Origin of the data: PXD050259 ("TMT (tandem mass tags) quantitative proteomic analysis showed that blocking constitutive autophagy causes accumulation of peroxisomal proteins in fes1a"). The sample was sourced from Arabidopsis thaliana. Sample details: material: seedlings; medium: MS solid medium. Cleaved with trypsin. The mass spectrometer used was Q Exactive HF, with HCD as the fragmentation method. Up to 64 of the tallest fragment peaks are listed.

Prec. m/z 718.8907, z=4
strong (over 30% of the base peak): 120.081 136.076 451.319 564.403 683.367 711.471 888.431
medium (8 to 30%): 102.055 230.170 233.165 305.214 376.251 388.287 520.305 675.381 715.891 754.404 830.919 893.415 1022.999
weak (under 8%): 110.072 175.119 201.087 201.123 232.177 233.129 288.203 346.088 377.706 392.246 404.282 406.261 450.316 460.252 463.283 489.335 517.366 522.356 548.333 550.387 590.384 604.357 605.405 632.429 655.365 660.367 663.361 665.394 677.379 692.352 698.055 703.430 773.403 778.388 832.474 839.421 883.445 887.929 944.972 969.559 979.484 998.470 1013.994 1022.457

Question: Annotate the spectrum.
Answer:
ion	m/z
E immonium	102.06
F immonium	120.08
Y immonium	136.08
internal AE	201.09
internal LS	201.12
whole tag	305.21
internal DDD	346.09
b1	392.25
y1	451.32
b2	463.28
b3	520.31
internal DK(tmtpro)	548.33
y2	564.40
y9-H2O 2+	655.37
internal DK(tmtpro)D	663.36
internal EDK(tmtpro)	677.38
b4	683.37
y3	711.47
b8 2+	715.89
b5	754.40
b9 2+	773.40
internal DK(tmtpro)DD	778.39
b10 2+	830.92
b6	883.45
b11 2+	888.43
b12 2+	944.97
b13-H2O 2+	979.48
b7	998.47
b14-H2O 2+	1023.00

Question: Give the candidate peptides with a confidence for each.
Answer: (tmtpro)-SAGYAEDK(tmtpro)DDDLSSVFLK(tmtpro)
Estimated probability: 99%

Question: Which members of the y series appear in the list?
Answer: y1, y2 and y3.

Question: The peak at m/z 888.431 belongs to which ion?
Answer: m/z 888.431 is labelled b11 2+, which refers to the first 11 residues (SAGYAEDKDDD), charge 2+.

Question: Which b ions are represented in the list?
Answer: b1, b2, b3, b4, b5, b6, b7, b8, b9, b10, b11 and b12.